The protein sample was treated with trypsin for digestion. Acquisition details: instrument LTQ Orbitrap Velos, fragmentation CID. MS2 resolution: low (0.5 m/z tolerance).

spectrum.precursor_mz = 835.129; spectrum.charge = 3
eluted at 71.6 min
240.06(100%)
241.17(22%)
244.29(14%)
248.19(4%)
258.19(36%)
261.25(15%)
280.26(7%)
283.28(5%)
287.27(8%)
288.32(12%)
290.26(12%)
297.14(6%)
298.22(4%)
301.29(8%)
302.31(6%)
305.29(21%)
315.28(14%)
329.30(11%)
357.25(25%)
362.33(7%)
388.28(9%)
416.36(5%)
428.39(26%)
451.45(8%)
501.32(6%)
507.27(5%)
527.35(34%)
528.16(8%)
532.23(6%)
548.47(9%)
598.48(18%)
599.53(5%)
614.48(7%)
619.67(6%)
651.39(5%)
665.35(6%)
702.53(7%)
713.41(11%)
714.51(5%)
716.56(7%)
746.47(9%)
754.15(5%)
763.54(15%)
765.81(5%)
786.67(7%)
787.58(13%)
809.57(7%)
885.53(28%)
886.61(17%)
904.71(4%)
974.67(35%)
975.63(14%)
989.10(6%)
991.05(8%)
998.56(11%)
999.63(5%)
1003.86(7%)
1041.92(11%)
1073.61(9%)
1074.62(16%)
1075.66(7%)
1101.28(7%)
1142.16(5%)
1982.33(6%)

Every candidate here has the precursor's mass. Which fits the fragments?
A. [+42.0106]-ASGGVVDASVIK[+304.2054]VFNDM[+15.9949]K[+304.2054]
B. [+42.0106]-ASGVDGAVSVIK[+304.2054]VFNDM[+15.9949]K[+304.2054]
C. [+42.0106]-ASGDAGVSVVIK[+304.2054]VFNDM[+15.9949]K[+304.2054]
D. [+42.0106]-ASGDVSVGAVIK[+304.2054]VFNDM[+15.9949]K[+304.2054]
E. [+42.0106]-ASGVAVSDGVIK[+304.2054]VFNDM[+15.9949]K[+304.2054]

Pick E, [+42.0106]-ASGVAVSDGVIK[+304.2054]VFNDM[+15.9949]K[+304.2054].

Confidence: secure, 99%
Identified fragments:
m/z 240.06: b3-H2O
m/z 258.19: b3
m/z 329.30: a4
m/z 357.25: b4
m/z 428.39: b5
m/z 451.45: y1
m/z 527.35: b6
m/z 528.16: b6 M+1
m/z 598.48: y2
m/z 599.53: y2 M+1
m/z 614.48: b7
m/z 713.41: y3
m/z 714.51: y3 M+1
m/z 765.81: b13^2
m/z 809.57: y4-H2O
m/z 885.53: b10
m/z 886.61: b10 M+1
m/z 974.67: y5
m/z 975.63: y5 M+1
m/z 989.10: y12^2
m/z 998.56: b11
m/z 999.63: b11 M+1
m/z 1073.61: y6